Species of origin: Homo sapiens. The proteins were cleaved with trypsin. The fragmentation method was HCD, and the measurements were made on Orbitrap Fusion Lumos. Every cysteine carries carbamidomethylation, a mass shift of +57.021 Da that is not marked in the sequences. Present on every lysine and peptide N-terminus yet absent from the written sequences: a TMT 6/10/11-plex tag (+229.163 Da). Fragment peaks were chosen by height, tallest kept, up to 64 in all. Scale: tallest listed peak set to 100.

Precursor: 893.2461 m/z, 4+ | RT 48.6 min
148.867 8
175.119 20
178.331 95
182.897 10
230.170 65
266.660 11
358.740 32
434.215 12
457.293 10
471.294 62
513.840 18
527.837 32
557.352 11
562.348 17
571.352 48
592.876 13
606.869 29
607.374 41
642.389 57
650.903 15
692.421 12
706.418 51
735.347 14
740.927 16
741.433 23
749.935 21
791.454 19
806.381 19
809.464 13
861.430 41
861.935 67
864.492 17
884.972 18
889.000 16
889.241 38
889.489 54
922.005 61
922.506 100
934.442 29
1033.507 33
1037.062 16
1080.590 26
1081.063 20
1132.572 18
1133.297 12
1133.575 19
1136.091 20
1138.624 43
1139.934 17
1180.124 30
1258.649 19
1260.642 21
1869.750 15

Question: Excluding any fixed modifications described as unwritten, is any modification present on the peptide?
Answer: No modifications to list.

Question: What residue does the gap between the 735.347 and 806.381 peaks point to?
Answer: That is a gap of 71.034, so it matches alanine (A) (residue mass 71.037).

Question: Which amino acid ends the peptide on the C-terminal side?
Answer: Arginine, i.e. R.

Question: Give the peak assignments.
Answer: y1 (175.119) | whole tag (230.170) | b2^2 (358.740) | y3 (434.215) | b4^2 (471.294) | b5^2 (527.837) | b6-H2O^2 (562.348) | b6^2 (571.352) | b7^2 (606.869) | b7^2 M+1 (607.374) | b8^2 (642.389) | b9^2 (706.418) | y6 (735.347) | b10-H2O^2 (740.927) | b10-H2O^2 M+1 (741.433) | b10^2 (749.935) | b11-H2O^2 (791.454) | y7 (806.381) | b12^2 (864.492) | prec-NH3^4 (889.000) | y14^2 (922.005) | y14^2 M+1 (922.506) | y8 (934.442) | y9 (1033.507) | y10 (1132.572) | y10 M+1 (1133.575) | y21^2 (1258.649) | y11 (1260.642)

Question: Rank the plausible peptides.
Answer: EKPQISAAQSTQPQKQVVQATAEQMR [high, 99%]